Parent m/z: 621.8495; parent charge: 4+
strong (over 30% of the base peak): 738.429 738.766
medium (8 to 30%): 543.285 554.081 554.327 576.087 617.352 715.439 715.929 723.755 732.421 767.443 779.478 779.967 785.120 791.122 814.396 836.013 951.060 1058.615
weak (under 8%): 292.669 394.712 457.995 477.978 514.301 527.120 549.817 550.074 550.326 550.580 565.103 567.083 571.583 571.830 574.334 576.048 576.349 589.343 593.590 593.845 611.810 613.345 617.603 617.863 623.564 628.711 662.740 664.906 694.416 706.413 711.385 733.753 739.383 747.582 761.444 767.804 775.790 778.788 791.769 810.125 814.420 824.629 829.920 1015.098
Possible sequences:
* [Acetyl]-AASPSKTEIQTIFKRLRAIPTN (confidence 90%)
Modifications: acetylation on the N-terminus
Calculated mass: 2483.3860 Da
Error: -6.9 ppm
Bonds covered: 10 of 21
Protein match: ADP-ribosylation factor GTPase-activating protein 2 (Arfgap2, Q99K28)
Measured neutral mass: 2483.369 Da
Order taken from the database: T7-E8, I12-N22
Interpreted peaks: 593.590: y21⁴⁺, 593.845: y21⁴⁺+i, 617.352: precursor-H2O⁴⁺, 617.603: precursor-NH3⁴⁺, 664.906: y11²⁺, 715.439: y12²⁺, 738.429: y19³⁺, 738.766: y19³⁺+i, 767.443: y20³⁺, 779.478: y13²⁺, 791.122: y21³⁺, 814.396: b8, 836.013: y14²⁺, 951.060: y16²⁺, 1015.098: y17²⁺, 1058.615: y18²⁺

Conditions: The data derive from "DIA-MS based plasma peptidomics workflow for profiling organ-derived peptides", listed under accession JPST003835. Sample from Mus musculus. These are peptides measured without any protease digest. Tandem mass spectra were obtained on timsTOF HT.